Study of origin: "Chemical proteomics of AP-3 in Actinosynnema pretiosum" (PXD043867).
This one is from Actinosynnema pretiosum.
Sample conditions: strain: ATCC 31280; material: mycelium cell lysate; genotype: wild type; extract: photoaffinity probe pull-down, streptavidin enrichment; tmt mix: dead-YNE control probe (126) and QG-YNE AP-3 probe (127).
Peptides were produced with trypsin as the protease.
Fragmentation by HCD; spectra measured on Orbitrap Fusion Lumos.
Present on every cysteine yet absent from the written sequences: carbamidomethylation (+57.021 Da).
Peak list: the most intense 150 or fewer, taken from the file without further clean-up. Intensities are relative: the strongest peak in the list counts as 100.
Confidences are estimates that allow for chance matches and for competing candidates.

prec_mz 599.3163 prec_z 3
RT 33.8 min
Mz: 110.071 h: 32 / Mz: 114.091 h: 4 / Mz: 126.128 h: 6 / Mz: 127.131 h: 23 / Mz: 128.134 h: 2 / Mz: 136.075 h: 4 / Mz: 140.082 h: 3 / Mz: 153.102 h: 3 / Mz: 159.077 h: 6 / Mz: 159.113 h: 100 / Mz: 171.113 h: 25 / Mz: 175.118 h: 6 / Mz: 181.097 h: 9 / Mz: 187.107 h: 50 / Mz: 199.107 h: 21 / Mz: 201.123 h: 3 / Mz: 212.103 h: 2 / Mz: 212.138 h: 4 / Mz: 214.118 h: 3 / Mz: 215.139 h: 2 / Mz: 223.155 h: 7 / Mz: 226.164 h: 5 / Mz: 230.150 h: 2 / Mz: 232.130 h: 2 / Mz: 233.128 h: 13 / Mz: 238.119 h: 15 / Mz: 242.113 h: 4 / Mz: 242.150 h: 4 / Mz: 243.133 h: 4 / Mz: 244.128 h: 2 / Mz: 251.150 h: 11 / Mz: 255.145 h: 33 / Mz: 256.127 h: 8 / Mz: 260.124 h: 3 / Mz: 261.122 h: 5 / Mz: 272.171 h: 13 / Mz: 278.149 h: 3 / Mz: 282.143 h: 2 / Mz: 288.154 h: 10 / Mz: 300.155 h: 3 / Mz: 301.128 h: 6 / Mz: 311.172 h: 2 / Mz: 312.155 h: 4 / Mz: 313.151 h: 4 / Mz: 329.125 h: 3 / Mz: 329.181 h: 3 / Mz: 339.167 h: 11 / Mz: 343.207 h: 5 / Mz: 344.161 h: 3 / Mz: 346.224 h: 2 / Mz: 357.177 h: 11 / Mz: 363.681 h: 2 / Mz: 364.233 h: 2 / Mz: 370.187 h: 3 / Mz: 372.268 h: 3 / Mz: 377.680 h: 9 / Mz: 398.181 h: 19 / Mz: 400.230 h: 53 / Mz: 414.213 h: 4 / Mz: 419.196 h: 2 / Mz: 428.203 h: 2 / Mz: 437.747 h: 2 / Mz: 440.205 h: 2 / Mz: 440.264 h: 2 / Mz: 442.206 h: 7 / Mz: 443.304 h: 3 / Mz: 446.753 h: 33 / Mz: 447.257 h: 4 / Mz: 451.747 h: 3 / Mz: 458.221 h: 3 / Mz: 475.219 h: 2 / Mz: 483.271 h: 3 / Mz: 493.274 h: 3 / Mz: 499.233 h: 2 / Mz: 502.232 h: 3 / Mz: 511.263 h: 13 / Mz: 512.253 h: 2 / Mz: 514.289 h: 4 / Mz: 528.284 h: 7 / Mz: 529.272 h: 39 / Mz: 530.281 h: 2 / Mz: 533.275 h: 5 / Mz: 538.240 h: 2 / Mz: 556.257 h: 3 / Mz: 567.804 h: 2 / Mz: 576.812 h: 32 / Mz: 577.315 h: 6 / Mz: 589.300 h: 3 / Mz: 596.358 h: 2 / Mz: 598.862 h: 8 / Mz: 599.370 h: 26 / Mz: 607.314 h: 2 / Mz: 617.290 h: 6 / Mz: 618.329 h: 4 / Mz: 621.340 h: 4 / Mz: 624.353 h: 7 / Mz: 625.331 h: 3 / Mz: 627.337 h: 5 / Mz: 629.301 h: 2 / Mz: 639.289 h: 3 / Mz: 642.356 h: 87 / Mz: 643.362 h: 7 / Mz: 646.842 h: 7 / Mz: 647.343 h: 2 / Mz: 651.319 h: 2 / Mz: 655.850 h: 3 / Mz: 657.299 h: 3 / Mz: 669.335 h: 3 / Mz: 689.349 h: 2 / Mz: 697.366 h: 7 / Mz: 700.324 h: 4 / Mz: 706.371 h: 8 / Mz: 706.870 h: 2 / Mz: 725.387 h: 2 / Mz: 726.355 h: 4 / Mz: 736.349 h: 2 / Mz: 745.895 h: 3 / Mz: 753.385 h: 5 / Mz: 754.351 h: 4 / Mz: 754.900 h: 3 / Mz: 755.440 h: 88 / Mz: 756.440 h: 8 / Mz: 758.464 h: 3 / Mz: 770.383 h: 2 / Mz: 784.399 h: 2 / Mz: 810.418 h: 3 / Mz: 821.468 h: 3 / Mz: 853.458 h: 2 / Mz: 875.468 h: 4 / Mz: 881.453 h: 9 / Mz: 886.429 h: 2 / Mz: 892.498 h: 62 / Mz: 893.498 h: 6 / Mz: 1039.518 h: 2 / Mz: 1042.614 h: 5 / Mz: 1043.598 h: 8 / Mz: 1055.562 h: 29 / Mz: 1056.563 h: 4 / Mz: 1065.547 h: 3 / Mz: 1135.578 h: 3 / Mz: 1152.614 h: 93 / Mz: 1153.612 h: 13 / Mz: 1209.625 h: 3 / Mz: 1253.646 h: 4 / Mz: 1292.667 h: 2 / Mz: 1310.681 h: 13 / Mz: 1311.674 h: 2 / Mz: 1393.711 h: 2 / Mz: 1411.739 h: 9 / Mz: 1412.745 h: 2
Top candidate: SVTPTGTPYHLLEGAPR - near certain, 99%
Modified residues: none; Theoretical neutral mass: 1794.9264 Da; Matched intensity: 79%; Backbone bonds with an ion: 15 of 16; Order taken from the database: S1-V2
Ions assigned:
- a2, 159.113
- y10, 1152.614
- y7, 755.440
- y6, 642.356
- y8, 892.498
- y4, 400.230
- b2, 187.107
- y5, 529.272
- y8++, 446.753
- y2-NH3, 255.145
- immonium H, 110.071
- y10++, 576.812
- y9, 1055.562
- internal TP-CO, 171.113
- internal TP, 199.107
- internal PYH, 398.181
- internal PTG-H2O, 238.119
- y5-H2O, 511.263
- y10 M+1, 1153.612
- y2, 272.171
- y12, 1310.681
- internal PY-CO, 233.128
- internal TPTG, 357.177
- internal HL, 251.150
- b3, 288.154
- y13, 1411.739
- internal TP-H2O, 181.097
- y7 M+1, 756.440
- y13++, 706.371
- internal PTG, 256.127
- y12-H2O++, 646.842
- y6 M+1, 643.362
- internal HL-CO, 223.155
- y13-H2O++, 697.366
- internal PYHLL, 624.353
- y9++, 528.284
- y8 M+1, 893.498
- internal YH, 301.128
- internal PTGTPY, 617.290
- y1, 175.118
- y10++ M+1, 577.315
- internal TG, 159.077
- y11++, 627.337
- internal PY, 261.122
- y3, 343.207
- y11-H2O++, 618.329
- internal YHL, 414.213
- y8++ M+1, 447.257
- y9 M+1, 1056.563
- internal LE, 243.133
- internal TGT-H2O, 242.113
- immonium Y, 136.075
- y8-NH3, 875.468
- internal TGT, 260.124
- y6-NH3, 625.331
- y12++, 655.850
- internal TPT, 300.155
- y14-H2O++, 745.895
- internal VT, 201.123
- internal HLLE, 493.274
- y10-NH3, 1135.578
- y14++, 754.900
- y8-H2O++, 437.747
- y13 M+1, 1412.745
- y10-H2O++, 567.804
- y12 M+1, 1311.674
- internal LE-CO, 215.139
- y12-H2O++ M+1, 647.343
- y5 M+1, 530.281
- internal HLL, 364.233
- y13-H2O, 1393.711
- b9-H2O, 886.429
- y12-H2O, 1292.667
- internal TPT-H2O, 282.143
- internal TPYH, 499.233
- y13++ M+1, 706.870